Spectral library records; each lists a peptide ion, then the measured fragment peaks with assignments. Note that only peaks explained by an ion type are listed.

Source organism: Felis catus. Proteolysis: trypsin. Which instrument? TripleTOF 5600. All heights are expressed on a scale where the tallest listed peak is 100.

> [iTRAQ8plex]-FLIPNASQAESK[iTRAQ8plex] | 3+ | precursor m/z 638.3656
[
	101.070(2) <immonium Q>
	184.109(5) <int. PN-CO>
	186.086(3) <int. NA>
	212.101(33) <int. PN>
	216.098(6) <int. SQ>
	283.140(24) <int. PNA>
	305.211(14) <whole tag>
	370.170(4) <int. PNAS>
	424.283(13) <a1>
	451.317(27) <y1>
	452.279(74) <b1>
	498.227(4) <int. PNASQ>
	538.349(47) <y2>
	565.359(97) <b2>
	649.376(4) <y3-H2O>
	650.445(12) <a3>
	667.391(16) <y3>
	678.443(100) <b3>
	738.429(21) <y4>
	953.520(4) <y6>
]
Confidence: 0.99

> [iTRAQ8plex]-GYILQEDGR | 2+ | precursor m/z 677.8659
[
	112.087(2) <immonium R-NH3>
	136.075(3) <immonium Y>
	158.092(5) <y1-NH3>
	175.119(10) <y1>
	215.115(2) <y2-NH3>
	232.140(27) <y2>
	347.167(5) <y3>
	362.233(9) <b1>
	497.311(4) <a2>
	525.297(13) <b2>
	604.271(3) <y5>
	610.375(3) <a3>
	638.392(7) <b3>
	717.360(8) <y6>
	751.466(6) <b4>
	830.446(6) <y7>
	879.531(2) <b5>
	993.508(5) <y8>
	1008.570(2) <b6>
	1123.601(5) <b7>
	1354.723(100) <parent>
]
Confidence: 0.99

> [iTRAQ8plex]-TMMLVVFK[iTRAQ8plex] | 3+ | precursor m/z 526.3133
[
	104.055(15) <immonium M>
	406.251(16) <b1>
	451.315(100) <y1>
	509.297(8) <a2>
	519.290(11) <b2-H2O>
	537.294(65) <b2>
	598.384(62) <y2>
	640.353(25) <a3>
	650.338(5) <b3-H2O>
	668.348(40) <b3>
	697.451(21) <y3>
	781.431(67) <b4>
	796.510(6) <y4>
	880.481(17) <b5>
]
Confidence: 0.99

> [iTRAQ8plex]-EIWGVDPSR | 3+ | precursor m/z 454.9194
[
	102.054(6) <immonium E>
	158.091(14) <y1-NH3>
	175.118(63) <y1>
	245.123(9) <y2-NH3>
	312.155(5) <int. VDP>
	341.193(7) <y3-H2O>
	342.174(15) <y3-NH3>
	359.204(100) <y3>
	406.264(8) <a1>
	434.253(85) <b1>
	474.235(10) <y4>
	547.331(9) <b2>
	573.289(5) <y5>
	630.328(16) <y6>
]
Confidence: 0.90

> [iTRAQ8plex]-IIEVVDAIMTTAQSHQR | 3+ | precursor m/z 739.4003
[
	175.122(16) <y1>
	286.149(15) <y2-NH3>
	303.181(14) <y2>
	305.213(17) <whole tag>
	314.174(11) <int. VVD>
	342.201(3) <int. IEV>
	390.302(13) <a1>
	418.296(97) <b1>
	423.211(10) <y3-NH3>
	440.238(15) <y3>
	443.214(7) <int. EVVD>
	503.386(4) <a2>
	510.242(9) <y4-NH3>
	527.268(35) <y4>
	531.380(61) <b2>
	632.425(8) <a3>
	638.304(8) <y5-NH3>
	655.325(33) <y5>
	660.428(9) <b3>
	709.348(5) <y6-NH3>
	726.363(53) <y6>
	731.500(5) <a4>
	759.492(17) <b4>
	809.408(3) <y7-H2O>
	810.385(5) <y7-NH3>
	827.413(64) <y7>
	858.563(11) <b5>
	911.429(10) <y8-NH3>
	928.459(3) <y8>
	973.587(6) <b6>
	1041.487(11) <y9-H2O>
	1042.464(11) <y9-NH3>
	1044.615(100) <b7>
	1059.501(4) <y9>
	1157.702(25) <b8>
	1172.576(20) <y10>
	1243.605(11) <y11>
	1358.641(13) <y12>
	1457.707(3) <y13>
]
Confidence: 0.99